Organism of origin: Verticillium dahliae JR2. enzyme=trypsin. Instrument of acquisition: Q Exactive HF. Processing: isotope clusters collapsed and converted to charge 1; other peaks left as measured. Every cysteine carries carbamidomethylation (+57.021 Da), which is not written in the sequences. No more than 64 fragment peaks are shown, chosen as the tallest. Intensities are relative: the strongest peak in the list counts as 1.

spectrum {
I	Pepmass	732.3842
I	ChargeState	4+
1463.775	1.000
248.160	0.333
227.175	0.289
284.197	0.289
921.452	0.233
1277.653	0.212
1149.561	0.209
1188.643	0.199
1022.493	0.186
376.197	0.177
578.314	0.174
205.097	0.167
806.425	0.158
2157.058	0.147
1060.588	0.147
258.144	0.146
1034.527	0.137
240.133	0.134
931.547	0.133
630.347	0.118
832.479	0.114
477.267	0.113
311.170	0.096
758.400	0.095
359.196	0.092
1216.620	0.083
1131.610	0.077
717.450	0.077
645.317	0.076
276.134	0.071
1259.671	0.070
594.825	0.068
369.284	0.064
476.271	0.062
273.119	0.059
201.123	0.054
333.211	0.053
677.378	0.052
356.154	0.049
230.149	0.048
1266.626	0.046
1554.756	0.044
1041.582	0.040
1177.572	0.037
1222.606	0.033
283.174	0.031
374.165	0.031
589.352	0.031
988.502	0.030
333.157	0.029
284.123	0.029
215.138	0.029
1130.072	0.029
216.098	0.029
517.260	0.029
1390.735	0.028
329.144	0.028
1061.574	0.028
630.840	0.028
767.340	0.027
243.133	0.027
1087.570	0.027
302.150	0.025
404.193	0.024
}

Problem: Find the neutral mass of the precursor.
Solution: By the relation M = (m/z − 1.00728) × 4, M is 2925.508 Da.

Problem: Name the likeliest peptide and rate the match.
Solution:
- LIGLSANTLGSHEGWIKDIDEVTGSSVK (confidence 0.99)

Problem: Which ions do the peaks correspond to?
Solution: 227.175 b2, 284.197 b3, 921.452 y9, 1277.653 y12, 1149.561 y11, 1022.493 y19++, 578.314 y6, 806.425 y8, 2157.058 y20, 258.144 int. GLS, 1034.527 y10, 240.133 int. GLS-H2O, 477.267 y5, 1216.620 b23-H2O++, 273.119 int. SAN, 333.211 y3, 677.378 y7, 1177.572 y22-H2O++, 374.165 int. SANT, 1390.735 y13